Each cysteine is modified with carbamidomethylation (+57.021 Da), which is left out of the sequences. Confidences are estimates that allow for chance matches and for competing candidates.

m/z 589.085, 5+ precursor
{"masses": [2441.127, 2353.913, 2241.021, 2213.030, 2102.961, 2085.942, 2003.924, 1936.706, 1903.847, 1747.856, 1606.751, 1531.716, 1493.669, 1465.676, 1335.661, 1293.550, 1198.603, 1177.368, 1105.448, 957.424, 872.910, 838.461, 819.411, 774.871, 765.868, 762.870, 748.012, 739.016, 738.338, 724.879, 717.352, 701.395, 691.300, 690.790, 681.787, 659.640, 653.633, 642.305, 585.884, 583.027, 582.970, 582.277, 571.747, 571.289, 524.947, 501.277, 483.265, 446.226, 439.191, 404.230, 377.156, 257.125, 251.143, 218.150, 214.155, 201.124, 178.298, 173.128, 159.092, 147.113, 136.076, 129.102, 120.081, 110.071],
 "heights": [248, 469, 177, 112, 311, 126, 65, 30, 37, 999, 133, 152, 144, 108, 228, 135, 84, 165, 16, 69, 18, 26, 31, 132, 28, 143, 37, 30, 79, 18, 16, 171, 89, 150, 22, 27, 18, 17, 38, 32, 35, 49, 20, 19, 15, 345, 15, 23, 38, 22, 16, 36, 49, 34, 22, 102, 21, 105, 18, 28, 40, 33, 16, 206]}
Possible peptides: {"SLVQANPEVAMDSIIHMTQHISPTQR + a calcium ion in place of two protons (+37.947 Da) (site open)": "40%", "something else": "60%"}
Interpreted peaks:
110.071  imm H
173.128  a2
201.124  b2
251.143  y4++
404.230  y3
483.265  y4-H2O
501.277  y4
571.289  y5-NH3
701.395  y6
724.879  y12++
838.461  y7
1198.603  y10
1293.550  b12
1335.661  y11
1465.676  a14
1493.669  b14
1606.751  b15
2003.924  y17
2085.942  b19-H2O
2102.961  y18
2213.030  a20
2241.021  b20
2441.127  b22

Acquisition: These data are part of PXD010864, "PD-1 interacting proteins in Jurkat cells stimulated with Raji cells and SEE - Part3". The biological material was derived from Homo sapiens. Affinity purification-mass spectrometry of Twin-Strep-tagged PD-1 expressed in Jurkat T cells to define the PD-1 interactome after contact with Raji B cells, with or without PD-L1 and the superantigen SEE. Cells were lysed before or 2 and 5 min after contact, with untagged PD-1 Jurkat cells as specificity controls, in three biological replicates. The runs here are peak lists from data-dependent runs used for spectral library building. Experimental condition: strain: Jurkat T cells with Raji B cells; material: cell lysate; extract: Strep-Tactin affinity purification of PD-1 complexes. Proteolysis: trypsin. What were the spectra measured on? Orbitrap Fusion Lumos. Processing: isotope clusters collapsed and converted to charge 1; other peaks left as measured.